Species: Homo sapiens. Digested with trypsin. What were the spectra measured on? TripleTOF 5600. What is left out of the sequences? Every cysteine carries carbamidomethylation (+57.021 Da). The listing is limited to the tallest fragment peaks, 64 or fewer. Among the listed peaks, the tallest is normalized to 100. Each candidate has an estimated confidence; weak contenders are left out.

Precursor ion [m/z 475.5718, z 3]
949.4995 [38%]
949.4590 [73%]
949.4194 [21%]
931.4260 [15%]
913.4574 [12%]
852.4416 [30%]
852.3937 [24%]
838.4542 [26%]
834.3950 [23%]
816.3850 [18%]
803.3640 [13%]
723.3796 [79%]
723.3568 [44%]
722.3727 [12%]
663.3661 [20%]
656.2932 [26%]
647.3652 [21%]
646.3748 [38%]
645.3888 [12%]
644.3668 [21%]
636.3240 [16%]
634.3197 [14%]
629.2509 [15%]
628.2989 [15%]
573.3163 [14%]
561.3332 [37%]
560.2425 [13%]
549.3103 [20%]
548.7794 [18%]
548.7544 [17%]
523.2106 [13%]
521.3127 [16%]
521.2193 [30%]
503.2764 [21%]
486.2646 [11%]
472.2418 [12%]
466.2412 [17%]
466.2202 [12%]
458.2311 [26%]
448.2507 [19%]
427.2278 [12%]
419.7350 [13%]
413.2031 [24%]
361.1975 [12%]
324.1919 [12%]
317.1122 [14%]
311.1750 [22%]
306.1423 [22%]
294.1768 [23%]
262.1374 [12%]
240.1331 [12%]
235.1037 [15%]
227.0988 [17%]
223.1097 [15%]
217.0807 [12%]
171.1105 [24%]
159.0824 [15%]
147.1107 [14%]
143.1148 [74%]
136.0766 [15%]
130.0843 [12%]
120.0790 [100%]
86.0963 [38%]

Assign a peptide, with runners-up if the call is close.
GISAFPESDNLFK
ID confidence: 0.99
Runners-up: none found

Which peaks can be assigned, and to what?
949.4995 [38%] unknown
949.4590 [73%] y8
949.4194 [21%] unknown
931.4260 [15%] y8-18
913.4574 [12%] unknown
852.4416 [30%] unknown
852.3937 [24%] y7
838.4542 [26%] unknown
834.3950 [23%] y7-18
816.3850 [18%] unknown
803.3640 [13%] unknown
723.3796 [79%] unknown
723.3568 [44%] y6
722.3727 [12%] unknown
663.3661 [20%] unknown
656.2932 [26%] unknown
647.3652 [21%] unknown
646.3748 [38%] unknown
645.3888 [12%] unknown
644.3668 [21%] unknown
636.3240 [16%] y5
634.3197 [14%] unknown
629.2509 [15%] unknown
628.2989 [15%] unknown
573.3163 [14%] unknown
561.3332 [37%] unknown
560.2425 [13%] unknown
549.3103 [20%] unknown
548.7794 [18%] unknown
548.7544 [17%] y9^2
523.2106 [13%] unknown
521.3127 [16%] unknown
521.2193 [30%] unknown
503.2764 [21%] unknown
486.2646 [11%] unknown
472.2418 [12%] unknown
466.2412 [17%] unknown
466.2202 [12%] y8-18^2
458.2311 [26%] b5-18
448.2507 [19%] unknown
427.2278 [12%] unknown
419.7350 [13%] unknown
413.2031 [24%] unknown
361.1975 [12%] unknown
324.1919 [12%] unknown
317.1122 [14%] unknown
311.1750 [22%] unknown
306.1423 [22%] internal SAF
294.1768 [23%] y2
262.1374 [12%] unknown
240.1331 [12%] b3-18
235.1037 [15%] unknown
227.0988 [17%] unknown
223.1097 [15%] unknown
217.0807 [12%] unknown
171.1105 [24%] b2
159.0824 [15%] unknown
147.1107 [14%] y1
143.1148 [74%] a2
136.0766 [15%] unknown
130.0843 [12%] y1-17
120.0790 [100%] Imm-F
86.0963 [38%] Imm-L/I

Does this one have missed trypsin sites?
Count: 0.

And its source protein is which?
Ubiquitin-conjugating enzyme E2 C (UBE2C, O00762), residues 49 to 61.

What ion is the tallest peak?
The m/z 120.0790 peak is Imm-F, meaning the immonium ion of phenylalanine.

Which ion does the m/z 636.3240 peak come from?
Peak m/z 636.3240 -> y5: the last 5 residues (DNLFK), charge 1+.